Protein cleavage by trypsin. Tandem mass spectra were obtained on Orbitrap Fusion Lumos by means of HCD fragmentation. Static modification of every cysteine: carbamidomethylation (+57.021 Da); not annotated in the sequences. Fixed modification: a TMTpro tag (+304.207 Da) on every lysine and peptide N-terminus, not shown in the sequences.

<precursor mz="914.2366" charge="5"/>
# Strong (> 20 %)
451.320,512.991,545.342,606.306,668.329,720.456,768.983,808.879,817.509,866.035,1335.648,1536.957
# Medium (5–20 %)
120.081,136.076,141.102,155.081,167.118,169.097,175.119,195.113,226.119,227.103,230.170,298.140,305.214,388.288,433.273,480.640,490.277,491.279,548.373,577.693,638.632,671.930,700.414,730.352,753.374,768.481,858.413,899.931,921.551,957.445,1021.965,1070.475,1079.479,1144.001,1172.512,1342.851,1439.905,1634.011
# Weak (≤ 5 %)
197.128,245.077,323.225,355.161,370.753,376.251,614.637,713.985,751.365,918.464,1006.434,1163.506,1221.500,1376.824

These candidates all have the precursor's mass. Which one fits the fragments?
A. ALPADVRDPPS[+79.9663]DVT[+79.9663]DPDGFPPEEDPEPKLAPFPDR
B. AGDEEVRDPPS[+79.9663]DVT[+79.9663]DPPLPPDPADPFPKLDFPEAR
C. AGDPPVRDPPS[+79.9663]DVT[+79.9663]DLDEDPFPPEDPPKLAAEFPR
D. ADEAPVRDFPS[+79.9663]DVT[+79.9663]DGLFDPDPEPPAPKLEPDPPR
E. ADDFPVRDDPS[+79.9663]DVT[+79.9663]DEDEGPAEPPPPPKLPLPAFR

Answer E: ADDFPVRDDPS[+79.9663]DVT[+79.9663]DEDEGPAEPPPPPKLPLPAFR. b and y ions with a match: 2 for A, 3 for B, 3 for C, 3 for D and 22 for E.

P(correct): 0.99
Peak labels: 768.983 (y11^2+) | 720.456 (y10^2+) | 817.509 (y12^2+) | 866.035 (y13^2+) | 668.329 (b9^2+) | 808.879 (b12-H3PO4^2+) | 1335.648 (b9) | 606.306 (b3) | 1536.957 (y11) | 545.342 (y12^3+) | 512.991 (y11^3+) | 671.930 (y9^2+) | 1439.905 (y10) | 700.414 (y6) | 480.640 (y10^3+) | 577.693 (y13^3+) | 169.097 (internal-PA) | 195.113 (internal-PP) | 858.413 (b13-H3PO4^2+) | 298.140 (internal-PAE) | 226.119 (internal-GPA) | 141.102 (internal-PA-CO) | 305.214 (tag ion) | 1342.851 (y9) | 167.118 (internal-PP-CO) | 921.551 (y14-H2O^2+) | 491.279 (b2) | 155.081 (internal-GP) | 120.081 (imm(F)) | 490.277 (y4) | 175.119 (y1) | 227.103 (internal-EP) | 753.374 (b4) | 1634.011 (y12) | 197.128 (internal-PV) | 1221.500 (b19-H3PO4^2+) | 1006.434 (b15-H3PO4^2+) | 245.077 (internal-DE) | 751.365 (b11-H3PO4^2+) | 355.161 (internal-EGPA) | 376.251 (b1)